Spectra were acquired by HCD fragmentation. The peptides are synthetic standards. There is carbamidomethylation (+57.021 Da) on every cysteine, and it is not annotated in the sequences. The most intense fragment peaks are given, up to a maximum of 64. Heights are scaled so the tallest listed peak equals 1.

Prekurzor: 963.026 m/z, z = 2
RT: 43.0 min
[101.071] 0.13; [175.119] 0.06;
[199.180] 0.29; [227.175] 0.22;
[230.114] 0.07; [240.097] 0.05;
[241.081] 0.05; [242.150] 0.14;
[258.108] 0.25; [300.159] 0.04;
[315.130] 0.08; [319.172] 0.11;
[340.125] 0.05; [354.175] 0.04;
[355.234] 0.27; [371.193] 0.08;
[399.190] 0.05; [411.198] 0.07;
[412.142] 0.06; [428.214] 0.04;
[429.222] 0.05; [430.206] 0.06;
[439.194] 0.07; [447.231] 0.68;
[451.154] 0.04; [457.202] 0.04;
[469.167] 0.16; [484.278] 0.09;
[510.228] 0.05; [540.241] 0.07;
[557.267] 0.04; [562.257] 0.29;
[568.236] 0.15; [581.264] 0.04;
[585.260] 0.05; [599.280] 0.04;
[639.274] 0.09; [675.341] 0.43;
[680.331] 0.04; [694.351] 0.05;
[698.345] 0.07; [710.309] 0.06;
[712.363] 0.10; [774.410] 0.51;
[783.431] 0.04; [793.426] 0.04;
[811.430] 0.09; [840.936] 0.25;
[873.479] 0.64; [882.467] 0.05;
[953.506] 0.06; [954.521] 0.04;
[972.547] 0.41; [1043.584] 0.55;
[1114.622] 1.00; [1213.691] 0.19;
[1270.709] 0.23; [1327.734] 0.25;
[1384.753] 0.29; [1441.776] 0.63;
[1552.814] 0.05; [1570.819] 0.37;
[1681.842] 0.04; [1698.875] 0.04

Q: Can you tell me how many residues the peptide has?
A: 20 residues long.

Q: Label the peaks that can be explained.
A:
1114.622 y11
447.231 y4
873.479 y8
1441.776 y16
1043.584 y10
774.410 y7
675.341 y6
972.547 y9
1570.819 y17
199.180 a2
562.257 y5
1384.753 y15
355.234 b3
1327.734 y14
840.936 y18-H2O 2+
258.108 internal QE
1270.709 y13
227.175 b2
1213.691 y12
242.150 internal LQ
101.071 imm. Q
319.172 y3
712.363 b8
484.278 b4
811.430 b9
371.193 internal LQE
315.130 internal QEG
230.114 internal QE-CO
430.206 y4-NH3
175.119 y1
953.506 b11
240.097 internal QE-H2O
882.467 b10
429.222 y4-H2O
694.351 b8-H2O
1552.814 y17-H2O
783.431 a9
793.426 b9-H2O
1698.875 y18
428.214 internal LQEG
1681.842 y18-NH3
954.521 precursor-NH3 2+

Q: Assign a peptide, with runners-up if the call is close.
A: LLQEGGGGVAAVVVLDQGSR
Reliability: 0.99
Also possible: none in contention

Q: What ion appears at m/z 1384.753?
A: The m/z 1384.753 peak is y15, meaning the last 15 residues (GGGVAAVVVLDQGSR), charge 1+.

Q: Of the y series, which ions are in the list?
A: y1, y3, y4, y5, y6, y7, y8, y9, y10, y11, y12, y13, y14, y15, y16, y17 and y18.